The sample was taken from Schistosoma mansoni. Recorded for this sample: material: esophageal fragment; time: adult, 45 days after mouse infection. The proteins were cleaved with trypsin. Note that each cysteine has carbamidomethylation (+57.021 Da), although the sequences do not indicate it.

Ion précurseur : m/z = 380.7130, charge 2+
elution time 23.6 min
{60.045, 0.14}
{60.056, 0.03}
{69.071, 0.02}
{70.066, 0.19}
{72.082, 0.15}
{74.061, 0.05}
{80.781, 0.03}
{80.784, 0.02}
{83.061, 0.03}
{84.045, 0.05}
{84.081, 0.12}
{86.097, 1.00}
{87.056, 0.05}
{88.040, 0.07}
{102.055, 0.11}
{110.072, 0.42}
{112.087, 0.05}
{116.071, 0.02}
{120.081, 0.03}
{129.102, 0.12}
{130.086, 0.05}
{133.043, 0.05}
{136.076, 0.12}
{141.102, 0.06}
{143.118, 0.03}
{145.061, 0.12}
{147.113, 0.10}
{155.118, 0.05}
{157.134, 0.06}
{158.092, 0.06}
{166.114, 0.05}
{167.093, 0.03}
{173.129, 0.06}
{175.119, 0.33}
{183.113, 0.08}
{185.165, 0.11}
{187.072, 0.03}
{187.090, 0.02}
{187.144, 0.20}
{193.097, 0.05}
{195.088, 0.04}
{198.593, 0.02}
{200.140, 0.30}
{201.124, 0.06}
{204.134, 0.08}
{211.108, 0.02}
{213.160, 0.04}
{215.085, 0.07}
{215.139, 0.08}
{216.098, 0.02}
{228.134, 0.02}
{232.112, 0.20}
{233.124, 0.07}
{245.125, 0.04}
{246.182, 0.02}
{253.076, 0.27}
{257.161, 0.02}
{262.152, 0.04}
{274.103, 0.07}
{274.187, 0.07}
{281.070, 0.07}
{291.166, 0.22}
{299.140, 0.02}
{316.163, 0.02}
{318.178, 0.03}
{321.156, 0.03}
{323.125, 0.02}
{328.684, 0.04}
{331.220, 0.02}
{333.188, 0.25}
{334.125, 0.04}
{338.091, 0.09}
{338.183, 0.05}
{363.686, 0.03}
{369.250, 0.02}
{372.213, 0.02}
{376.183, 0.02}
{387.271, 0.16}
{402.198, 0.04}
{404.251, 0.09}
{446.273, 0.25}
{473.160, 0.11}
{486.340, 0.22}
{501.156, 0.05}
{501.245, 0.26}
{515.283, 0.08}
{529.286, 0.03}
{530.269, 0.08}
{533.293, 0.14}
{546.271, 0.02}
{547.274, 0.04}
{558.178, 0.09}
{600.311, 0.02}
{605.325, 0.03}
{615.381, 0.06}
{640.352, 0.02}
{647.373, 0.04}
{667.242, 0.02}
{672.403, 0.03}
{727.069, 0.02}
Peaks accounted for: y1 +K = 147.113; y2 +G = 204.134; y3 +S = 291.166; y4 +I = 404.251; y5 +E = 533.293; b2 +NI = 228.134; y1-H2O = 129.102; y1-NH3 = 130.086; y5-H2O = 515.283; b2-NH3 = 211.108; a1 = 87.056; a2 = 200.140; imm(S) = 60.045; imm(E-H2O) = 84.045; imm(K-NH3) = 84.081; imm(L/I) = 86.097; imm(E) = 102.055
Peptide matches:
  NIEISGK (prob. 0.99)
Formula: C32H57N9O12
Theoretical neutral mass: 759.4127 Da
Error: -1.6 ppm
Explained intensity: 31%
Bonds covered: 5 of 6
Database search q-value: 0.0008
Precursor neutral mass: 759.411 Da
Stretches of unproven order: N1-I2